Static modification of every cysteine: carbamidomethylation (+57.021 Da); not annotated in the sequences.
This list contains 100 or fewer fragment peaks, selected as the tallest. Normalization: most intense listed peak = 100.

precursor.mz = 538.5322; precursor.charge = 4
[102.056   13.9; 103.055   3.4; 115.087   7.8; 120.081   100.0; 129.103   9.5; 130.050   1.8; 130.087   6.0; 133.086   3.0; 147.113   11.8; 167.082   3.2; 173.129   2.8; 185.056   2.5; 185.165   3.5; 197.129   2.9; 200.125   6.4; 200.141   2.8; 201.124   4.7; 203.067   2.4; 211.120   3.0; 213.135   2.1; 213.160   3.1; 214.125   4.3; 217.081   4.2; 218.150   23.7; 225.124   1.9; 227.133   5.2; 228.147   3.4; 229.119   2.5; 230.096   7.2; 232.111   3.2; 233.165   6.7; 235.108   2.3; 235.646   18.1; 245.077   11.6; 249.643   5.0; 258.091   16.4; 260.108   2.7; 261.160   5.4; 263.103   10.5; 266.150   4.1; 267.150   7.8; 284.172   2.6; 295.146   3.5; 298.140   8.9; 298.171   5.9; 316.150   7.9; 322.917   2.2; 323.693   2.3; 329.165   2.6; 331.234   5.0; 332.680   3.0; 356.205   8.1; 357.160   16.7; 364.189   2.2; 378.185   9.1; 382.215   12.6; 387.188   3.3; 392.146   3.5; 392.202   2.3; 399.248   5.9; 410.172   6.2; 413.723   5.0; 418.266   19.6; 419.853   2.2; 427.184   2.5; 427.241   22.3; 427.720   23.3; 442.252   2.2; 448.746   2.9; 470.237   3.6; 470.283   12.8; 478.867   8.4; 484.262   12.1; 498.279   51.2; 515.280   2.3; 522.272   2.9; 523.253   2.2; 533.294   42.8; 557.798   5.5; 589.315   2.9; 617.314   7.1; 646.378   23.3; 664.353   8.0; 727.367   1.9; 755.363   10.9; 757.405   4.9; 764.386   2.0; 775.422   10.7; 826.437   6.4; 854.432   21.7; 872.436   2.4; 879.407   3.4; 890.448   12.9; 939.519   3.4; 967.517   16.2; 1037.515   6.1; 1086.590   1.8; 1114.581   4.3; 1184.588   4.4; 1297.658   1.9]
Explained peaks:
| m/z | ion |
|---|---|
| 147.113 | y1 +K |
| 218.150 | y2 +A |
| 331.234 | y3 +I |
| 418.266 | y4 +S |
| 533.294 | y5 +D |
| 267.150 | y5^2 |
| 646.378 | y6 +L |
| 323.693 | y6^2 |
| 775.422 | y7 +E |
| 890.448 | y8 +D |
| 1037.515 | y9 +F |
| 1184.588 | y10 +F |
| 1297.658 | y11 +L |
| 228.147 | b2 +AR |
| 356.205 | b3 +Q |
| 427.241 | b4 +A |
| 214.125 | b4^2 |
| 498.279 | b5 +A |
| 249.643 | b5^2 |
| 298.171 | b6^2 +P |
| 755.363 | b7 +C |
| 378.185 | b7^2 |
| 854.432 | b8 +V |
| 427.720 | b8^2 |
| 967.517 | b9 +L |
| 484.262 | b9^2 |
| 1114.581 | b10 +F |
| 557.798 | b10^2 |
| 129.103 | y1-H2O |
| 130.087 | y1-NH3 |
| 200.141 | y2-H2O |
| 201.124 | y2-NH3 |
| 515.280 | y5-H2O |
| 757.405 | y7-H2O |
| 872.436 | y8-H2O |
| 211.120 | b2-NH3 |
| 399.248 | a4 |
| 470.283 | a5 |
| 727.367 | a7 |
| 826.437 | a8 |
| 939.519 | a9 |
| 1086.590 | a10 |
| 185.056 | int(DS-H2O) |
| 185.165 | int(VL-CO) |
| 203.067 | int(DS) |
| 213.160 | int(VL) |
| 217.081 | int(DE-CO) |
| 229.119 | int(LD) |
| 230.096 | int(PC-CO) |
| 232.111 | int(CV-CO) |
| 233.165 | int(LF-CO) |
| 235.108 | int(FD-CO) |
| 245.077 | int(DE) |
| 258.091 | int(PC) |
| 260.108 | int(CV) |
| 261.160 | int(LF) |
| 263.103 | int(FD) |
| 295.146 | int(FF) |
| 298.140 | int(LDS-H2O) |
| 316.150 | int(LDS) |
| 357.160 | int(PCV) |
| 387.188 | int(DSIA) |
| 392.146 | int(FDE) |
| 410.172 | int(FFD) |
| 523.253 | int(LFFD) |
| 617.314 | int(PCVLF) |
| 764.386 | int(PCVLFF) |
| 102.056 | imm. E |
| 120.081 | imm. F |
Best hit: ARQAAPCVLFFDELDSIAK (almost certain)
Modifications: only the fixed ones
Monoisotopic mass: 2150.0830 Da
Error: +7.7 ppm
Intensity explained: 84%
Protein match: Transitional endoplasmic reticulum ATPase (VCP, P55072)
Protein's organism: Homo sapiens

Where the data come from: The sample was prepared from Homo sapiens. Sample conditions: material: colorectal tissue, microdissected cells (FFPE); clinical group: adenoma. Proteins were digested with trypsin. Which fragmentation method? HCD.